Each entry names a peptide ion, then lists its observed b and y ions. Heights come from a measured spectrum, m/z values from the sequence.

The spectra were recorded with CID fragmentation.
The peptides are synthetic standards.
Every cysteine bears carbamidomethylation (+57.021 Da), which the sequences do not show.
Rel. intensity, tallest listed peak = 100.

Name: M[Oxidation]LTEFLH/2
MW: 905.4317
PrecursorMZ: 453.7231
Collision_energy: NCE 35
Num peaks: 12
156.08 9 y1
261.13 43 b2
269.16 7 y2
323.66 1 y5++
362.17 11 b3
416.23 16 y3
491.22 4 b4
545.27 21 y4
638.29 2 b5
646.32 100 y5
751.37 4 b6
759.40 5 y6

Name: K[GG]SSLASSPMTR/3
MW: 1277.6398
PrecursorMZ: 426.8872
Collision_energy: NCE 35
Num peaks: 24
175.12 3 y1
252.63 80 y4++
276.17 4 y2
296.15 19 y5++
301.17 9 b5++
330.18 6 b2
339.67 12 y6++
344.68 7 b6++
375.18 4 y7++
388.20 40 b7++
407.21 20 y3
417.21 9 b3
436.73 1 b8++
475.24 2 y9++
502.25 16 b9++
504.26 100 y4
518.76 5 y10++
530.29 11 b4
552.77 3 b10++
591.29 10 y5
601.33 51 b5
678.32 8 y6
688.36 10 b6
775.39 16 b7

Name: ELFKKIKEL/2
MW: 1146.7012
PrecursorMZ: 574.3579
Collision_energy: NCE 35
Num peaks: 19
243.13 59 b2
261.14 7 y2
315.71 5 y5++
379.76 3 y6++
389.24 16 y3
390.20 66 b3
444.29 26 b7++
453.29 32 y7++
502.32 11 y4
508.81 100 b8++
509.84 38 y8++
518.30 21 b4
630.42 25 y5
646.39 10 b5
758.51 18 y6
759.48 19 b6
887.57 18 b7
905.58 16 y7
1016.61 3 b8